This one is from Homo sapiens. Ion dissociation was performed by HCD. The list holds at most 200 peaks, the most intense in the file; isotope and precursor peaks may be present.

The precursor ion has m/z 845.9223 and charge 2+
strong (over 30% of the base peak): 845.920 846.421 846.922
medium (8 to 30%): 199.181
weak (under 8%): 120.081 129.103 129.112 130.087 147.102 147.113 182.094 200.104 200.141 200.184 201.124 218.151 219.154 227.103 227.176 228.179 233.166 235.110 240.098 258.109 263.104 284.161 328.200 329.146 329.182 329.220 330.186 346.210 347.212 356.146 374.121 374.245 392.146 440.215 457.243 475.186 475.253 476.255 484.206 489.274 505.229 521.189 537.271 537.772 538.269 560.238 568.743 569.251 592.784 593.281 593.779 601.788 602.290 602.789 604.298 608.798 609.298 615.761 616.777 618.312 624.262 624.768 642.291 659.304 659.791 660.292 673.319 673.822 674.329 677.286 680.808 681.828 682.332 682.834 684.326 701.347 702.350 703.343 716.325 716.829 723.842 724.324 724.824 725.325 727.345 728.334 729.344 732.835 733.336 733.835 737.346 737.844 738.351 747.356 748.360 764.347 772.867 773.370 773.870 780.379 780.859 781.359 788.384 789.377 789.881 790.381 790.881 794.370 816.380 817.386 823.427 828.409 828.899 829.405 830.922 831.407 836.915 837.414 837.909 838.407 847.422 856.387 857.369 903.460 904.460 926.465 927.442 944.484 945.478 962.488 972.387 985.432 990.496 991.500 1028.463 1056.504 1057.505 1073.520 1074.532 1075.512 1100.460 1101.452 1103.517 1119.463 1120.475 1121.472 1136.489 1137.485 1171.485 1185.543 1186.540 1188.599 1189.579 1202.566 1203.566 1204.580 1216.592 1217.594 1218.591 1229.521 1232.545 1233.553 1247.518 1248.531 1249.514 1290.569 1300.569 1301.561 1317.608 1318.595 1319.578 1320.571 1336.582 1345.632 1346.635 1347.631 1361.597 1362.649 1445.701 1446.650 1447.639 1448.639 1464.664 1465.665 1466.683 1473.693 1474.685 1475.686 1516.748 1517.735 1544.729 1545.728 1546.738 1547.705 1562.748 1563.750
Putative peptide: IIFDEERSPEEQAK
Confidence: 99%
Modifications: none; Chemical formula: C73H115N19O27; Organism: Homo sapiens; Neutral mass: 1689.830 Da; Order taken from the database: none
Assignments: 147.113 y1 +K; 218.151 y2 +A; 346.210 y3 +Q; 475.253 y4 +E; 604.298 y5 +E; 701.347 y6 +P; 788.384 y7 +S; 944.484 y8 +R; 1073.520 y9 +E; 537.271 y9^2; 1202.566 y10 +E; 601.788 y10^2; 1317.608 y11 +D; 659.304 y11^2; 1464.664 y12 +F; 732.835 y12^2; 789.377 y13^2 +I; 227.176 b2 +II; 374.245 b3 +F; 489.274 b4 +D; 618.312 b5 +E; 747.356 b6 +E; 903.460 b7 +R; 990.496 b8 +S; 1216.592 b10 +PE; 608.798 b10^2; 1345.632 b11 +E; 673.319 b11^2; 1473.693 b12 +Q; 737.346 b12^2; 1544.729 b13 +A; 772.867 b13^2; 129.103 y1-H2O; 130.087 y1-NH3; 200.141 y2-H2O; 201.124 y2-NH3; 328.200 y3-H2O; 329.182 y3-NH3; 457.243 y4-H2O; 684.326 y6-NH3; 926.465 y8-H2O; 1056.504 y9-NH3; 1185.543 y10-NH3; 592.784 y10-H2O^2; 1300.569 y11-NH3; 1446.650 y12-H2O; 1447.639 y12-NH3; 724.324 y12-NH3^2; 780.379 y13-H2O^2; 780.859 y13-NH3^2; 764.347 b13-NH3^2; 199.181 a2; 1188.599 a10; 1445.701 a12; 836.915 prec-H2O^2; 837.414 prec-NH3^2; 845.920 prec^2; 200.104 internal QA; 227.103 internal PE; 235.110 internal FD-CO; 240.098 internal EQ-H2O; 258.109 internal EQ; 263.104 internal FD; 329.146 internal EQA; 356.146 internal PEE; 374.121 internal DEE; 392.146 internal FDE; 484.206 internal PEEQ; 505.229 internal IFDE; 521.189 internal FDEE; 120.081 immonium F; 200.184 a2 iso1; 219.154 y2 iso1; 228.179 b2 iso1; 330.186 y3-NH3 iso1; 347.212 y3 iso1; 476.255 y4 iso1; 537.772 y9^2 iso1; 538.269 y9^2 iso2; 593.281 y10-H2O^2 iso1; 593.779 y10-H2O^2 iso2; 602.290 y10^2 iso1; 602.789 y10^2 iso2; 609.298 b10^2 iso1; 673.822 b11^2 iso1; 674.329 b11^2 iso2; 702.350 y6 iso1; 724.824 y12-NH3^2 iso1; 725.325 y12-NH3^2 iso2; 733.336 y12^2 iso1; 733.835 y12^2 iso2; 737.844 b12^2 iso1; 738.351 b12^2 iso2; 748.360 b6 iso1; 773.370 b13^2 iso1; 773.870 b13^2 iso2; 781.359 y13-NH3^2 iso1; 789.881 y13^2 iso1; 790.381 y13^2 iso2; 790.881 y13^2 iso3; 837.909 prec-NH3^2 iso1; 838.407 prec-NH3^2 iso2; 846.421 prec^2 iso1; 846.922 prec^2 iso2; 847.422 prec^2 iso3; 904.460 b7 iso1; 991.500 b8 iso1; 1057.505 y9-NH3 iso1; 1074.532 y9 iso1; 1186.540 y10-NH3 iso1; 1203.566 y10 iso1; 1204.580 y10 iso2; 1217.594 b10 iso1; 1218.591 b10 iso2; 1346.635 b11 iso1; 1347.631 b11 iso2; 1448.639 y12-NH3 iso1; 1465.665 y12 iso1; 1474.685 b12 iso1; 1475.686 b12 iso2; 1545.728 b13 iso1; 1546.738 b13 iso2